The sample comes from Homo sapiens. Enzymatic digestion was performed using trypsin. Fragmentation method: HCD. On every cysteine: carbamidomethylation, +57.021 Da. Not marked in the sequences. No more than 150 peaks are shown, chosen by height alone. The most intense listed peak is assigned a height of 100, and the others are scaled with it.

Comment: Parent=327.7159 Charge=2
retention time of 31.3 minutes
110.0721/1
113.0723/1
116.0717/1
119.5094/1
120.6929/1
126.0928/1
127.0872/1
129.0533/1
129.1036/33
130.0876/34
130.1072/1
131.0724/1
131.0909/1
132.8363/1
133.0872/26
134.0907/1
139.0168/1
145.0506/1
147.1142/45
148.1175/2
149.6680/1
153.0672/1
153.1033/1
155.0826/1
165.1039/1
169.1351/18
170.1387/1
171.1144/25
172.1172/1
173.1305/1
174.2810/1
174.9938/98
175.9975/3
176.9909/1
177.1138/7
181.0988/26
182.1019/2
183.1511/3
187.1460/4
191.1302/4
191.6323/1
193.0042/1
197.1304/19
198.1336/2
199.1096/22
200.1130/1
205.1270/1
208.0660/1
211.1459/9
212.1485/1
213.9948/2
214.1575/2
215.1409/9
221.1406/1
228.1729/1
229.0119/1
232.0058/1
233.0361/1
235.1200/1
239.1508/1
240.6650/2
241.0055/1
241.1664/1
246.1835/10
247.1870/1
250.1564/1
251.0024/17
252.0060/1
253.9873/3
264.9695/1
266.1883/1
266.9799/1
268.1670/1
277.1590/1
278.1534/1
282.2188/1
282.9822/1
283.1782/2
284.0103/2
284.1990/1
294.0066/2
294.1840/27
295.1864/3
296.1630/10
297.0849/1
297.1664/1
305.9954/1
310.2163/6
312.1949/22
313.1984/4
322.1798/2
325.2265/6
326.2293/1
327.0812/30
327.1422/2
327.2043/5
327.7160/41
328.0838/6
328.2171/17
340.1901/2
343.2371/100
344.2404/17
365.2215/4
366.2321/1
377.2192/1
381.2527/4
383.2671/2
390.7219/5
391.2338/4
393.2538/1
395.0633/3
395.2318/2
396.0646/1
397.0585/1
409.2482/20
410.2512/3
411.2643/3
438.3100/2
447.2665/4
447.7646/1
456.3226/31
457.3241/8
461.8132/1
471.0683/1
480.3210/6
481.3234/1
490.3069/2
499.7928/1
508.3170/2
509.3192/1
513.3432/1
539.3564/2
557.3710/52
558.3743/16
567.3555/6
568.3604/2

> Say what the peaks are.
  147.1142 y1 +K
  246.1835 y2 +V
  343.2371 y3 +P
  456.3226 y4 +L
  557.3710 y5 +T
  199.1096 b2 +PT
  312.1949 b3 +L
  409.2482 b4 +P
  508.3170 b5 +V
  129.1036 y1-H2O
  130.0876 y1-NH3
  228.1729 y2-H2O
  325.2265 y3-H2O
  438.3100 y4-H2O
  539.3564 y5-H2O
  181.0988 b2-H2O
  294.1840 b3-H2O
  391.2338 b4-H2O
  490.3069 b5-H2O
  171.1144 a2
  284.1990 a3
  381.2527 a4
  480.3210 a5
  327.7160 parent++
  169.1351 PV-CO internal
  183.1511 LP-CO internal
  187.1460 TL-CO internal
  197.1304 PV internal
  211.1459 LP internal
  215.1409 TL internal
  310.2163 LPV internal
  411.2643 TLPV internal
  130.1072 y1-H2O iso1
  131.0909 y1-NH3 iso1
  148.1175 y1 iso1
  170.1387 PV-CO internal iso1
  172.1172 a2 iso1
  182.1019 b2-H2O iso1
  198.1336 PV internal iso1
  200.1130 b2 iso1
  212.1485 LP internal iso1
  247.1870 y2 iso1
  295.1864 b3-H2O iso1
  313.1984 b3 iso1
  326.2293 y3-H2O iso1
  328.2171 parent++ iso1
  344.2404 y3 iso1
  410.2512 b4 iso1
  457.3241 y4 iso1
  481.3234 a5 iso1
  509.3192 b5 iso1
  558.3743 y5 iso1

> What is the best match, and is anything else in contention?
PTLPVK
Assignment confidence: 99%

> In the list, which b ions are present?
b2, b3, b4 and b5.